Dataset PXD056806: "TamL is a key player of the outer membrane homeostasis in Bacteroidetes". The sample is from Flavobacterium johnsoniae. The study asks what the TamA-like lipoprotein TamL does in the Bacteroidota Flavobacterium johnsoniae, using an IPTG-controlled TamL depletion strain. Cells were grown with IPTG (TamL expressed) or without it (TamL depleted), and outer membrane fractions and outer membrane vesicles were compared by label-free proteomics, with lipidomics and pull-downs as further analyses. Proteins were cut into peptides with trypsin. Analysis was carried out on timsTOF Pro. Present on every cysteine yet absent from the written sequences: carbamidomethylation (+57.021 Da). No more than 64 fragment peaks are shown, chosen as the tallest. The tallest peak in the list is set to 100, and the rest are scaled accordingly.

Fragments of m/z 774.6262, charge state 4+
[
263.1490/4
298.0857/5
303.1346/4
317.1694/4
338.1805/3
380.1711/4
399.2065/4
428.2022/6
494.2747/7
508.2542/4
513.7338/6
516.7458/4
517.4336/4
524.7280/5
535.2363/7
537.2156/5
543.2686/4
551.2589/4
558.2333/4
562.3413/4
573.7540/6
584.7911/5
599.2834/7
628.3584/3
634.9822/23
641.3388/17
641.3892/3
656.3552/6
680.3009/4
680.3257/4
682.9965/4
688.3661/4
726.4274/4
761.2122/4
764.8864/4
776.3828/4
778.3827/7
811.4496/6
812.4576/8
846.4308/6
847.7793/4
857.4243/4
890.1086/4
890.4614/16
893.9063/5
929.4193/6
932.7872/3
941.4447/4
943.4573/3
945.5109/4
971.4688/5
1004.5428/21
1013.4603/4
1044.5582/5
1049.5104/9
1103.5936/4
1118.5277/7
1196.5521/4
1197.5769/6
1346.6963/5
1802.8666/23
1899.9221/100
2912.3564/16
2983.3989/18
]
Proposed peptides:
#1 LADNGAHALGEFPGGDEVKYNEGIFVGYR: 90%
Chemical formula: C139H203N37O44
Share of listed intensity explained: 37%
Cleavages seen: 8 of 28
Protein: Candidate beta-glycosidase Glycoside hydrolase family 3 (Fjoh_3389, A5FEH0)
Position in protein: 572-600
Measured neutral mass: 3094.476 Da
Order taken from the database: L1-D3, N4-E11, G14-E22, G23-I24, V26-G27, Y28-R29
Peak assignments: 338.1805 y2 | 494.2747 y4 | 641.3388 y5 | 811.4496 y7 | 1802.8666 y16 | 1899.9221 y17 | 682.9965 y18+++ | 932.7872 y26+++ | 1049.5104 b11 | 1196.5521 b12 | 941.4447 y17-H2O++ | 516.7458 b11-NH3++